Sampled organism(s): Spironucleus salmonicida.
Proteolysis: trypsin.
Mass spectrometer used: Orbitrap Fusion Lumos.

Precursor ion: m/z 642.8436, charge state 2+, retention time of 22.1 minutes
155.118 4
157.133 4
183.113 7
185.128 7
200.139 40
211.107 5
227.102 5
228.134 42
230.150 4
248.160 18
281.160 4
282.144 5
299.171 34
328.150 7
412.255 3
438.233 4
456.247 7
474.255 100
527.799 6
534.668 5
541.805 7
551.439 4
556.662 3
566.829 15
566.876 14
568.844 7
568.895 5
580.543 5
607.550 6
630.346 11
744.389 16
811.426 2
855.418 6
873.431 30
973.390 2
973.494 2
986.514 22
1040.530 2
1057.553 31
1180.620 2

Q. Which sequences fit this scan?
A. NLAIENGVPETK, very strong, 99%

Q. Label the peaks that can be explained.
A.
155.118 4 unknown
157.133 4 int(LA-CO)
183.113 7 unknown
185.128 7 int(LA)
200.139 40 a(2)
211.107 5 b(2)-NH3
227.102 5 int(PE)
228.134 42 b(2)
230.150 4 y(2)-H2O
248.160 18 y(2)
281.160 4 b(3)-H2O
282.144 5 b(3)-NH3
299.171 34 b(3)
328.150 7 int(PET)
412.255 3 b(4)
438.233 4 unknown
456.247 7 y(4)-H2O
474.255 100 y(4)
527.799 6 unknown
534.668 5 unknown
541.805 7 unknown
551.439 4 unknown
556.662 3 unknown
566.829 15 unknown
566.876 14 unknown
568.844 7 unknown
568.895 5 unknown
580.543 5 unknown
607.550 6 unknown
630.346 11 y(6)
744.389 16 y(7)
811.426 2 b(8)
855.418 6 y(8)-H2O
873.431 30 y(8)
973.390 2 unknown
973.494 2 unknown
986.514 22 y(9)
1040.530 2 y(10)-NH3
1057.553 31 y(10)
1180.620 2 unknown

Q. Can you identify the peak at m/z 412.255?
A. m/z 412.255 is identified as b(4), representing the first 4 residues (NLAI), charge 1+.